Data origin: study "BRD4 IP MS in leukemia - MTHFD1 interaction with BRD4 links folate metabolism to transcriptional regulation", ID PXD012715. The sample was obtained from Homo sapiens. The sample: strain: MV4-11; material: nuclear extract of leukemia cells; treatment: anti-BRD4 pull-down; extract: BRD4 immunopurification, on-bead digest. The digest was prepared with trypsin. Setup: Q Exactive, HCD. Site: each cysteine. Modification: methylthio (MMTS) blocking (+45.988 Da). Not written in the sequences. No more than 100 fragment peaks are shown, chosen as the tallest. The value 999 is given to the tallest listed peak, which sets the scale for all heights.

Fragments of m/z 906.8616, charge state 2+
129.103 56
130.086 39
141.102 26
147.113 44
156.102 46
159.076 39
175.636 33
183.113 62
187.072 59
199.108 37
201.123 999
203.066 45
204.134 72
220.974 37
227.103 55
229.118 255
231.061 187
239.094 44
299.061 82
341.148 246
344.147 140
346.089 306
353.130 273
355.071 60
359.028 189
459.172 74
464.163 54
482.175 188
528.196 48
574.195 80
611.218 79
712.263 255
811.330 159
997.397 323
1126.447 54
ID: DIDDDLEGEVTEECGK [0.99]
Modified residues: only the fixed ones; Molecular formula: C71H113N17O34S2; Mass error: +0.5 ppm; Matched intensity: 80%; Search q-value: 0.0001; Protein: Poly(U)-binding-splicing factor PUF60 (PUF60, Q9UHX1); Protein positions: 474-489; Observed mass: 1811.709 Da
Marked peaks: 147.113 (y1), 204.134 (y2), 353.130 (y3), 482.175 (y4), 611.218 (y5), 712.263 (y6), 811.330 (y7), 997.397 (y9), 1126.447 (y10), 229.118 (b2), 344.147 (b3), 459.172 (b4), 574.195 (b5), 129.103 (y1-H2O), 130.086 (y1-NH3), 464.163 (y4-H2O), 201.123 (a2), 159.076 (internal-EG-CO), 187.072 (internal-EG), 203.066 (internal-DD-CO), 231.061 (internal-DD), 346.089 (internal-DDD)